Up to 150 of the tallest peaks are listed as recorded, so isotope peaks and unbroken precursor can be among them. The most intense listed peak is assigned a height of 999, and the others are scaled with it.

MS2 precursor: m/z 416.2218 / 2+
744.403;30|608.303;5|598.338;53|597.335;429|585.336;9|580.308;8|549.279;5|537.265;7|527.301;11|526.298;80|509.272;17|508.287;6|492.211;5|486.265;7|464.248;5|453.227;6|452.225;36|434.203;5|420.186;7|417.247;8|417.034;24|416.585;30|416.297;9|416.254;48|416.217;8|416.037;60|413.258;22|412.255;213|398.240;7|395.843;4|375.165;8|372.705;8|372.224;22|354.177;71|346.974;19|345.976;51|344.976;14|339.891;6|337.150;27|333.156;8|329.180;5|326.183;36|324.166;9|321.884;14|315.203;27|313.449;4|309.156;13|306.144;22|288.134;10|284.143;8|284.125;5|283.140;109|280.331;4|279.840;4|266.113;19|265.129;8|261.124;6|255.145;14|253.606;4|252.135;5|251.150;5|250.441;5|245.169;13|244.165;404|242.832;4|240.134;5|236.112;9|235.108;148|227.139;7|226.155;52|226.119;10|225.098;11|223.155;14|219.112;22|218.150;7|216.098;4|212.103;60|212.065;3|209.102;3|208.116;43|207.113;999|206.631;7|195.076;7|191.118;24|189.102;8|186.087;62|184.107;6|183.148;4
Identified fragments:
184.107	int(NP-CO)
186.087	int(AN)
191.118	int(FA-CO)
206.631	y4++
207.113	a2
208.116	a2 isotope
212.103	int(NP)
219.112	int(FA)
226.155	y2-H2O
227.139	y2-NH3
235.108	b2
236.112	b2 isotope
244.165	y2
245.169	y2 isotope
283.140	int(ANP)
284.143	int(ANP) isotope
288.134	b3-H2O
306.144	b3
315.203	y3
333.156	int(FAN)
354.177	int(ANPA)
372.705	y7++
412.255	y4
413.258	y4 isotope
420.186	b4
509.272	y5-NH3
526.298	y5
527.301	y5 isotope
580.308	y6-NH3
597.335	y6
598.338	y6 isotope
744.403	y7
Leading candidate: SFANPAPK
Assignment confidence: high
Runners-up: nothing close
Elemental formula: C38H58N10O11
Backbone bonds with an ion: 6 of 7

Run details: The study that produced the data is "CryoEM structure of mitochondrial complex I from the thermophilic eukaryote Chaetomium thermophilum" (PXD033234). The sample is from Thermochaetoides thermophila. Experimental condition: material: purified mitochondrial complex I. Peptides were produced with trypsin as the protease. Mass spectrometer Orbitrap Fusion Lumos, fragmentation HCD.